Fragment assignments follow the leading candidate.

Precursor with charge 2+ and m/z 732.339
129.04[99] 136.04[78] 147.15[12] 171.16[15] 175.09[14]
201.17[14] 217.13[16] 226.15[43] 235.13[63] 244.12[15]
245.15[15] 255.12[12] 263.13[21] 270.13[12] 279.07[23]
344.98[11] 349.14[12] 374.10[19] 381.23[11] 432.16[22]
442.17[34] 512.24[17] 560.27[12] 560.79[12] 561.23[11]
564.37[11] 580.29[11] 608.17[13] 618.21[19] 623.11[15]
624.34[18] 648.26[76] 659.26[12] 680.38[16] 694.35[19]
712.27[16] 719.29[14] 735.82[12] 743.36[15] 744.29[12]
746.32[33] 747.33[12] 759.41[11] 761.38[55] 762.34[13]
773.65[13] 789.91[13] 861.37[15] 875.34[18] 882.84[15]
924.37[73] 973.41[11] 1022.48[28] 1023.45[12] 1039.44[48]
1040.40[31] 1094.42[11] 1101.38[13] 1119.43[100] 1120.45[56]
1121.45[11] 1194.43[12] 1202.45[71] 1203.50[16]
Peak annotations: {"y1-H2O": 129.04, "Imm-Y": 136.04, "y1": 147.15, "b2": 217.13, "y2-H2O": 244.12, "y3": 349.14, "b4": 442.17, "y4": 512.24, "y9 2+": 560.27, "y10 2+": 624.34, "y5": 659.26, "y6": 746.32, "y6 iso1": 747.33, "y7": 875.34, "y8": 1022.48, "y8 iso1": 1023.45, "y9": 1119.43, "y9 iso1": 1120.45, "b10": 1202.45, "b10 iso1": 1203.50}
Possible identities:
* TDKPFESFYSDK [99%]
Mods: none | Calculated mass: 1462.6616 Da | Explained intensity: 42% | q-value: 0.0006 | Protein: Homoaconitate hydratase family protein (Tery_2728, Q111B2) | Taxon: Trichodesmium erythraeum | Order not fixed by the main ion series: T1-D2

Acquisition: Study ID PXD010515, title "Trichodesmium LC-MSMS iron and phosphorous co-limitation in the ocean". Taxonomy: Trichodesmium erythraeum IMS101. The sample: strain: IMS101. Proteolysis was carried out with trypsin. Instrument used: Orbitrap Fusion. Fragment masses are of low resolution, good to about 0.5 m/z.